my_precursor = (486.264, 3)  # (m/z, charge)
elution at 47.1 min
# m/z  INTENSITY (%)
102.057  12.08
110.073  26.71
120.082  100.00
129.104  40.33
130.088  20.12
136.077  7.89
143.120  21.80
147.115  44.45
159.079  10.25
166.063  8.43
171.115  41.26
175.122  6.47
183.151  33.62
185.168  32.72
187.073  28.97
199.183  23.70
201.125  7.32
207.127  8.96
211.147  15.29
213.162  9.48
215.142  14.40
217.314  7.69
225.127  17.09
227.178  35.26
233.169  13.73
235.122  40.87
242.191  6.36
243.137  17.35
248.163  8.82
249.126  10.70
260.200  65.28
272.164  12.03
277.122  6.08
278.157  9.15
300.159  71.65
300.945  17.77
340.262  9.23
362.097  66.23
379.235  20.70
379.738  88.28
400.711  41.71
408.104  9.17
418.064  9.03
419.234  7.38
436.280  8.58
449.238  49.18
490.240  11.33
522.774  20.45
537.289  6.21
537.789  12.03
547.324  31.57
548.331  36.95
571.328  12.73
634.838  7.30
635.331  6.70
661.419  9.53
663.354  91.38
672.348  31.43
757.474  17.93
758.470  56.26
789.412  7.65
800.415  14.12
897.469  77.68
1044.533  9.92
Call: LGELFPHPNGFTK 99%
Molecular formula: C69H101N17O18; Calculated mass: 1455.7510 Da; Cleavages seen: 9 of 12; Residues whose order the peaks leave open: P8-F11
Annotation:
102.057 imm(E)
110.073 imm(H)
120.082 imm(F)
129.104 y1-18
130.088 y1-17
143.120 a2
147.115 y1
159.079 int GE-28
171.115 b2
187.073 int GE
207.127 int PH-28
215.142 int EL-28
225.127 int EL-18
235.122 int PH
243.137 int EL
248.163 y2
249.126 int FT
272.164 a3
300.159 b3
400.711 y7^2+
449.238 y8^2+
522.774 y9^2+
634.838 y11-18^2+
663.354 y6
672.348 y12^2+
800.415 y7
897.469 y8
1044.533 y9

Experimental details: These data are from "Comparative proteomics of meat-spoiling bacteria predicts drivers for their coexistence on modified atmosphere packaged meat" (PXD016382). The sample: material: bacterial cells; medium: meat simulation medium; time: exponential growth phase. The peptides come from proteins digested with trypsin. Mass spectrometer Q Exactive HF-X, fragmentation HCD.